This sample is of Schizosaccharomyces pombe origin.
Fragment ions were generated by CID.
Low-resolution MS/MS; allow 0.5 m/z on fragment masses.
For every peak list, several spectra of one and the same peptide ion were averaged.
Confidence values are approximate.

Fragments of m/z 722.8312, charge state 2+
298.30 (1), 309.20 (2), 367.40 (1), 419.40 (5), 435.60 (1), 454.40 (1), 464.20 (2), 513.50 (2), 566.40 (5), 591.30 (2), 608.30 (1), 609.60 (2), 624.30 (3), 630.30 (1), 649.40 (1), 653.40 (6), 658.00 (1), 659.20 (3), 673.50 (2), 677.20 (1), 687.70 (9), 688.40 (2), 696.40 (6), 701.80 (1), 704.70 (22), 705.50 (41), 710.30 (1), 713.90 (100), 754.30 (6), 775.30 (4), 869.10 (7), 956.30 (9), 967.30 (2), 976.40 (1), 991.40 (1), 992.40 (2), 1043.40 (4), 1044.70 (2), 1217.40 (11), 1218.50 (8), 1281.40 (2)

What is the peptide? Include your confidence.
QVSSSSDTSFGNTK - secure

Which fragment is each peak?
713.90 -> parent-H2O^2, 1217.40 -> y12, 956.30 -> y9, 1218.50 -> y12 isotope, 869.10 -> y8, 653.40 -> y6, 754.30 -> y7, 419.40 -> y4, 566.40 -> y5, 775.30 -> b8-NH3, 1043.40 -> y10, 659.20 -> y13^2

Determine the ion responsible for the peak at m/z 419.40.
m/z 419.40 is y4: the last 4 residues (GNTK), charge 1+.

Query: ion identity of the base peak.
Identity of m/z 713.90: parent-H2O^2 - the whole peptide after loss of water.

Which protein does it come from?
Tuberous sclerosis 1 protein homolog (tsc1, Q09778), residues 710 to 723.

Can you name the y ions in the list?
y4, y5, y6, y7, y8, y9, y10, y12 and y13.